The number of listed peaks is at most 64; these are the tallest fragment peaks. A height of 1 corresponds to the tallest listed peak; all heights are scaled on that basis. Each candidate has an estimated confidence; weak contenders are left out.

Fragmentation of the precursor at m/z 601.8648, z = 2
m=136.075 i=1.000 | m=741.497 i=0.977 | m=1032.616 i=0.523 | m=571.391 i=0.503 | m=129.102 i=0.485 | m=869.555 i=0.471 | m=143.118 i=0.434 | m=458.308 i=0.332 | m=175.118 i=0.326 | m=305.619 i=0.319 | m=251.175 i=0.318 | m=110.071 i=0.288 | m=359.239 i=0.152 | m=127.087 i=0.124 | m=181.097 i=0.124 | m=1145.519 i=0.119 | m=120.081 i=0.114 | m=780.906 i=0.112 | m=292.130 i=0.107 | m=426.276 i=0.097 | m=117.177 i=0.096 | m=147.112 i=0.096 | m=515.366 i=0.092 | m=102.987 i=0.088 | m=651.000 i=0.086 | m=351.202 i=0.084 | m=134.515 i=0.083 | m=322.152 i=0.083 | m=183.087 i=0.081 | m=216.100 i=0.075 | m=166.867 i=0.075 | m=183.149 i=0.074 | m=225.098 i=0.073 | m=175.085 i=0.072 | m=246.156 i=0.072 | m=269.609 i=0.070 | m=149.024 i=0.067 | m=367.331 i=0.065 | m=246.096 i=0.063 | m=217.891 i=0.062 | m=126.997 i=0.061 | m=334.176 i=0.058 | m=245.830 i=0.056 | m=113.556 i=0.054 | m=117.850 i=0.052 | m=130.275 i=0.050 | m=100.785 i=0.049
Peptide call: GIYQK[+42.0106]LVIAR [99%]
Modifications: acetylation on K5
Mass error: -2.7 ppm
Matched intensity: 56%
Bonds covered: 8 of 9
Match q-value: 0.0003
Organism: Mus musculus
Observed mass: 1201.715 Da
Residues whose order the peaks leave open: G1-I2
Peak identities:
* 136.075 = imm Y
* 741.497 = y6+
* 1032.616 = y8+
* 571.391 = y5+
* 869.555 = y7+
* 143.118 = a2+
* 458.308 = y4+
* 175.118 = y1+
* 359.239 = y3+
* 292.130 = int YQ
* 246.156 = y2+
* 334.176 = b3+

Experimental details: Material from Mus musculus was analysed. Sample details: genotype: PABPN1 knockdown (shRNA); extract: acetyl-lysine peptide enrichment. Enzymatic digestion was performed using trypsin. Acquired on Q Exactive.